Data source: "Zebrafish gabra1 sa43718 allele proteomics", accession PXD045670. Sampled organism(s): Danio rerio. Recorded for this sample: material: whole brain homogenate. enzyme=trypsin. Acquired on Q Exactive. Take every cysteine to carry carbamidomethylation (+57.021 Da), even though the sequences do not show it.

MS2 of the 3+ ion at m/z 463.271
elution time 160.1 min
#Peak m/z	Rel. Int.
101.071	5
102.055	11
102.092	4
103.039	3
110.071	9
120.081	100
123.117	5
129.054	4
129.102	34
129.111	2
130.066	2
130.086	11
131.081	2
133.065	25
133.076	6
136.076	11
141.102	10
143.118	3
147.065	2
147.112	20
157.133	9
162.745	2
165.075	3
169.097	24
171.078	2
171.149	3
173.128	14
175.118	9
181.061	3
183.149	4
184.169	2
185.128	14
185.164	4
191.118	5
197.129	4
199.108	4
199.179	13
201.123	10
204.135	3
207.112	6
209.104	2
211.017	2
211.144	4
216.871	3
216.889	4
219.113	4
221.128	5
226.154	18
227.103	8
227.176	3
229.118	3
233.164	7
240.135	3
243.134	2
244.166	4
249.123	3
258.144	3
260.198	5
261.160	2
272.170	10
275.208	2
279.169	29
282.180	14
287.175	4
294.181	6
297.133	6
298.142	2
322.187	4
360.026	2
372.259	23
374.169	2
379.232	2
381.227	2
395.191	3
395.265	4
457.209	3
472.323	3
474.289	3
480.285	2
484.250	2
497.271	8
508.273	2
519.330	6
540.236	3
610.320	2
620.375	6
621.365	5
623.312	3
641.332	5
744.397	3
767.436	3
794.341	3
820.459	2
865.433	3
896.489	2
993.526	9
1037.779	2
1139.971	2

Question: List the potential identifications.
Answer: {"IPALPEFTFPKK": "confident"}

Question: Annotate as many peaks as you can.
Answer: 102.06 (imm E); 120.08 (imm F); 129.10 (y1-H2O); 130.09 (y1-NH3); 147.11 (y1); 183.15 (a2); 211.14 (b2); 275.21 (y2); 282.18 (b3); 372.26 (y3); 374.17 (internal PEF); 379.23 (internal PALP); 395.27 (b4); 497.27 (y8²⁺); 508.27 (internal PALPE); 519.33 (y4); 620.38 (y5); 621.37 (b6); 767.44 (y6); 896.49 (y7); 993.53 (y8)

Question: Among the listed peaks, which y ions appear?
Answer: y1, y2, y3, y4, y5, y6, y7 and y8.

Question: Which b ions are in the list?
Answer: b2, b3, b4 and b6.

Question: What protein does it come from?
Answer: Apolipoprotein Bb, tandem duplicate 1 isoform X1 (apobb.1, A0A8M2B7H0), residues 1207 to 1218.